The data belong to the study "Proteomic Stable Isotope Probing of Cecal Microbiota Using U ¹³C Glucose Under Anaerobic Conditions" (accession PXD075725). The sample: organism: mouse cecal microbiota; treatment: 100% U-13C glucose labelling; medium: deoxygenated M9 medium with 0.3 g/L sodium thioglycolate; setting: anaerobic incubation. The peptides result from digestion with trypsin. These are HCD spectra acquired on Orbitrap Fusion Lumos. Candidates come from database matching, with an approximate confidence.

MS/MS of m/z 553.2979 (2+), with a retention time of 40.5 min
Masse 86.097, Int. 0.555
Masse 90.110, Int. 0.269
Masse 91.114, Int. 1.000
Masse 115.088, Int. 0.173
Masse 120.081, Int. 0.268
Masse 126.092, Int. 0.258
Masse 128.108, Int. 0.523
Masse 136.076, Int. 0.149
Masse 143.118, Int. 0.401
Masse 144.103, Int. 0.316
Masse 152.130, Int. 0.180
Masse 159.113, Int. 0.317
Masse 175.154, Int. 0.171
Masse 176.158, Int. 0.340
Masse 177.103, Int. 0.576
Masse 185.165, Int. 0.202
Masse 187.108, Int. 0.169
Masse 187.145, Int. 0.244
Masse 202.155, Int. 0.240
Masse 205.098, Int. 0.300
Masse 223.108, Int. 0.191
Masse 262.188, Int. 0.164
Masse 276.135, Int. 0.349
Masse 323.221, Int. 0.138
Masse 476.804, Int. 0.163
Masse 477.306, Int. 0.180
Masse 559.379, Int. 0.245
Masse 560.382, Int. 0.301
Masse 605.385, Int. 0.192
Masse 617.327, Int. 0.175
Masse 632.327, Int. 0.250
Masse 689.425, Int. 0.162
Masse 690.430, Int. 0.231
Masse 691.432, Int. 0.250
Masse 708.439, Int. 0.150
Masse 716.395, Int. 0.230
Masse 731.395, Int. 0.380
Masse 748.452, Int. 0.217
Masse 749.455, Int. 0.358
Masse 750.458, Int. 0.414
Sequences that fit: {"GFAVVADEIGK": "90%"}
Modified residues: none
Chemical formula: C50H80N12O16
Calculated mass: 1104.5815 Da
Precursor mass error: -0.3 ppm
Explained intensity: 25%
Bonds covered: 4 of 10
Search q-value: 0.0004
Residues whose order the peaks leave open: G1-F2, A6-K11
Marked peaks: 86.10 = Imm-L/I, 120.08 = Imm-F, 177.10 = a2, 187.11 = y2-17, 205.10 = b2, 276.14 = b3, 632.33 = y6, 731.40 = y7